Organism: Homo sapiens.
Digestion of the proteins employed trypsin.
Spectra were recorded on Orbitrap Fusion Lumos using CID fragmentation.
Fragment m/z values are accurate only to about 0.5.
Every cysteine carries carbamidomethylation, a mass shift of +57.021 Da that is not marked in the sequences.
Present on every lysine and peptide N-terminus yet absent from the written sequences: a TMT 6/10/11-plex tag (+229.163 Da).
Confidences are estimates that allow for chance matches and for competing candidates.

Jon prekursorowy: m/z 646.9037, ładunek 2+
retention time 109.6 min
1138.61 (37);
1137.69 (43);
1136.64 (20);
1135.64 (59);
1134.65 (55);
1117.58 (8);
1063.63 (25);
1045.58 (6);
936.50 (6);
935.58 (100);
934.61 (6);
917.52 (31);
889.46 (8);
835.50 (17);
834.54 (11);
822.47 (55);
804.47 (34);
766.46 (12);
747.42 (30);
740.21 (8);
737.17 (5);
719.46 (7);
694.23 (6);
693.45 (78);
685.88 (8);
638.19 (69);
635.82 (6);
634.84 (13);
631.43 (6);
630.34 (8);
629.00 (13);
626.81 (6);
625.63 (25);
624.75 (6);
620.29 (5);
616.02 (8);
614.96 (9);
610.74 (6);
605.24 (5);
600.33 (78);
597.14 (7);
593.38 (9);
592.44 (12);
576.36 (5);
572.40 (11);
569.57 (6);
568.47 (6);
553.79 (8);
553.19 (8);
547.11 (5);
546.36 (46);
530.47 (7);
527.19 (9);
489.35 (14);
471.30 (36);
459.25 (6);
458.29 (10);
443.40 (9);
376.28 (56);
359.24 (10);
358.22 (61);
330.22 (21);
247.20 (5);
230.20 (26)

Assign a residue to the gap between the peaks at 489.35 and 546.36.
The difference is 57.01, which corresponds to glycine (G), residue mass 57.02.

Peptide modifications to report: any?
No modification to report.

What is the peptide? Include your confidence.
QLEFGLK (99%)

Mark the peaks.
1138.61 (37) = ?;
1137.69 (43) = ?;
1136.64 (20) = ?;
1135.64 (59) = ?;
1134.65 (55) = ?;
1117.58 (8) = ?;
1063.63 (25) = ?;
1045.58 (6) = ?;
936.50 (6) = y6 isotope;
935.58 (100) = y6;
934.61 (6) = ?;
917.52 (31) = b6;
889.46 (8) = ?;
835.50 (17) = ?;
834.54 (11) = ?;
822.47 (55) = y5;
804.47 (34) = b5;
766.46 (12) = ?;
747.42 (30) = b4;
740.21 (8) = ?;
737.17 (5) = ?;
719.46 (7) = a4;
694.23 (6) = ?;
693.45 (78) = y4;
685.88 (8) = ?;
638.19 (69) = parent-H2O++;
635.82 (6) = ?;
634.84 (13) = ?;
631.43 (6) = ?;
630.34 (8) = ?;
629.00 (13) = ?;
626.81 (6) = ?;
625.63 (25) = ?;
624.75 (6) = ?;
620.29 (5) = ?;
616.02 (8) = ?;
614.96 (9) = ?;
610.74 (6) = ?;
605.24 (5) = ?;
600.33 (78) = b3;
597.14 (7) = ?;
593.38 (9) = ?;
592.44 (12) = ?;
576.36 (5) = ?;
572.40 (11) = a3;
569.57 (6) = ?;
568.47 (6) = ?;
553.79 (8) = ?;
553.19 (8) = ?;
547.11 (5) = ?;
546.36 (46) = y3;
530.47 (7) = ?;
527.19 (9) = ?;
489.35 (14) = y2;
471.30 (36) = b2;
459.25 (6) = ?;
458.29 (10) = ?;
443.40 (9) = a2;
376.28 (56) = y1;
359.24 (10) = ?;
358.22 (61) = b1;
330.22 (21) = a1;
247.20 (5) = ?;
230.20 (26) = ?

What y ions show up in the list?
y1, y2, y3, y4, y5 and y6.

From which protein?
Zinc finger protein 8 (ZNF8, P17098), residues 158 to 164.

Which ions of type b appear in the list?
b1, b2, b3, b4, b5 and b6.

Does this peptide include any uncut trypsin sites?
It has none.